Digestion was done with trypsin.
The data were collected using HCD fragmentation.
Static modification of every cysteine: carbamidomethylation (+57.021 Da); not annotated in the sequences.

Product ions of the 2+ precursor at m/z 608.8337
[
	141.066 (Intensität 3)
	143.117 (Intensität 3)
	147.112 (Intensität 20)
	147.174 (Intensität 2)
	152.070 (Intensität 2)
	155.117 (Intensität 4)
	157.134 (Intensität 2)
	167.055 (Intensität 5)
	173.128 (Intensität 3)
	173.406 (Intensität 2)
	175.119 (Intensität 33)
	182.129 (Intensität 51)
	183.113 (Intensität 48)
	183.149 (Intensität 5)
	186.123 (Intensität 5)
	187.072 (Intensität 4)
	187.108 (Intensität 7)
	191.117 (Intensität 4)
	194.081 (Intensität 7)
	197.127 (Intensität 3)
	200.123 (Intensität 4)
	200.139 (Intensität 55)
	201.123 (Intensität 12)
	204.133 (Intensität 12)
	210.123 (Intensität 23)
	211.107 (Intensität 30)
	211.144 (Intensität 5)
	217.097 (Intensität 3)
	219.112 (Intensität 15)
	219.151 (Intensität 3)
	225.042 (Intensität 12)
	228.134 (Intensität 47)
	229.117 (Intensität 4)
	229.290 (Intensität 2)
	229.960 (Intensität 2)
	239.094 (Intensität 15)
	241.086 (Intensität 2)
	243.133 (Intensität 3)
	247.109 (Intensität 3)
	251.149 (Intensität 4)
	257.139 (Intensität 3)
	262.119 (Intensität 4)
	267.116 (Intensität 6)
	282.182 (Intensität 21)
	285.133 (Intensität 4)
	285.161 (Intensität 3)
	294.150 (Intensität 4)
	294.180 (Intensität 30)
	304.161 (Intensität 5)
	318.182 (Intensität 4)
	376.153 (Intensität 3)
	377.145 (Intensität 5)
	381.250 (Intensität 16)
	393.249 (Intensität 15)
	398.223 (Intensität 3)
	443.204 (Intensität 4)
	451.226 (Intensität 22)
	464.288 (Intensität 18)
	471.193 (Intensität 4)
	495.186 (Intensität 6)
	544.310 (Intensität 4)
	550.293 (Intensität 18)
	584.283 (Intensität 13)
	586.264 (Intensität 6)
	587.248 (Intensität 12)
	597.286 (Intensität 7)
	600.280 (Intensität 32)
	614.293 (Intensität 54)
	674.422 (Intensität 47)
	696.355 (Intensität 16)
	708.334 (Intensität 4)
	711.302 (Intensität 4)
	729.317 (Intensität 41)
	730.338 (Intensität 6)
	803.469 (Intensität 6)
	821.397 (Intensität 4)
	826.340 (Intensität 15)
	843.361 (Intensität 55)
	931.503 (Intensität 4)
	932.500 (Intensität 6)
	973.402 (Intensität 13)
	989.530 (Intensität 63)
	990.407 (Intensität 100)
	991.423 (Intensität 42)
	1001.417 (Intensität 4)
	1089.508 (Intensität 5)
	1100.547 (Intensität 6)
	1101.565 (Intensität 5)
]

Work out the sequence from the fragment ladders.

The precursor at m/z 608.8337, charge 2+, has a neutral mass of 1215.653 Da.

y series, C-terminal residue first, counted from water plus a proton (19.018):
y1 147.112: +128.094 = K
y2 294.180: +147.068 = F
y3 393.249: +99.069 = V
y4 464.288: +71.039 = A
y6 674.422: +210.134 = a gap, perhaps L/I + P
y7 803.469: +129.047 = E
y8 932.500: +129.031 = E
y9 989.530: +57.030 = G
Last y ion to whole peptide (MH+): 227.13 = a gap, perhaps A + R, or L/I + N, or Q + V

The steps fix (227.13 Da)GEE(210.134 Da)AVFK, where a mass stands for residues that they leave open.

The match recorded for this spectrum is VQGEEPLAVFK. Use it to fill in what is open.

- VQ: calculated 227.127, observed 227.13
- PL: calculated 210.137, observed 210.134
Whole peptide: calculated 1215.650 Da, measured 1215.653.

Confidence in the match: 99%
Interpreted peaks:
989.530: y9
200.139: a2
674.422: y6
228.134: b2
211.107: b2-NH3
294.180: y2
210.123: b2-H2O
282.182: internal PLA
147.112: y1
550.293: y10-H2O++
464.288: y4
381.250: internal PLAV
393.249: y3
1100.547: y10-NH3
932.500: y8
803.469: y7
318.182: internal AVF
Likely co-fragmented peptide: QVFNDYFER, charge 2, m/z 609.28; its peaks: y1 175.119, y2 304.161, y3 451.226, y4 614.293, y5 729.317, y6 843.361